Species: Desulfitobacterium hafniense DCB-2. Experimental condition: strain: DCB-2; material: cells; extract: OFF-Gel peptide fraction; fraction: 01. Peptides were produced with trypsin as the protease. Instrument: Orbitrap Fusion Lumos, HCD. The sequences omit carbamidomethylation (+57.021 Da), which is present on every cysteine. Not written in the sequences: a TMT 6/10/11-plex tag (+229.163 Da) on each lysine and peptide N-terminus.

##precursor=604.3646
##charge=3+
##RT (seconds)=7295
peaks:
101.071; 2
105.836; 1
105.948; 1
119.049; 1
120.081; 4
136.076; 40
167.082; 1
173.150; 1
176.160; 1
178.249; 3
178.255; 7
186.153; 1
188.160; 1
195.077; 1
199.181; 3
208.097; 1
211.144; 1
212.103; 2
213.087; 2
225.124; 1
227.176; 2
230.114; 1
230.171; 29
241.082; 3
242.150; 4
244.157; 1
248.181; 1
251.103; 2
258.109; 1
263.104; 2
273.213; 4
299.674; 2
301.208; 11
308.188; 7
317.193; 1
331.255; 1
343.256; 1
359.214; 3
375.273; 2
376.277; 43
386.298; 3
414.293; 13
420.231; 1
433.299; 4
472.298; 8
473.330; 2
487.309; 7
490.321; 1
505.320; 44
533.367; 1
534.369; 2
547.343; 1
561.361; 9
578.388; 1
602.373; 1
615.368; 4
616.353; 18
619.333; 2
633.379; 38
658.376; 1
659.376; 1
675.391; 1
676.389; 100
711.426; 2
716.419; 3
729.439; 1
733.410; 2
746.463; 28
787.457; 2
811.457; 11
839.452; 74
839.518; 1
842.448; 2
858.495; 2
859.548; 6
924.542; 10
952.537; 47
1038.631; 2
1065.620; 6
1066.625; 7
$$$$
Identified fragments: 376.277 (y1), 505.320 (y2), 633.379 (y3), 317.193 (y3²⁺), 746.463 (y4), 859.548 (y5), 301.208 (b1), 414.293 (b2), 561.361 (b3), 676.389 (b4), 839.452 (b5), 952.537 (b6), 1065.620 (b7), 487.309 (y2-H2O), 244.157 (y2-H2O²⁺), 615.368 (y3-H2O), 616.353 (y3-NH3), 308.188 (y3-H2O²⁺), 729.439 (y4-NH3), 658.376 (b4-H2O), 273.213 (a1), 386.298 (a2), 533.367 (a3), 811.457 (a5), 924.542 (a6), 199.181 (int. LI-CO), 227.176 (int. LI), 230.114 (int. QE-CO), 242.150 (int. LQ), 258.109 (int. QE), 263.104 (int. FD), 101.071 (immonium Q), 120.081 (immonium F), 136.076 (immonium Y), 230.171 (cleaved tag), 1066.625 (b7 13C)
Ranked matches:
1. ALFDYLILQEK	99%
PTMs: only the fixed ones
Formula: C81[13C]8H141N15[15N]2O22
Calculated mass: 1810.0646 Da
Precursor mass error: +4.1 ppm
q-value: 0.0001
Source protein: Rubrerythrin (Dhaf_2304, B8FTA1)
Protein positions: 120-130
Organism: Desulfitobacterium hafniense
Observed mass: 1810.072 Da
Residues the ladder does not order: none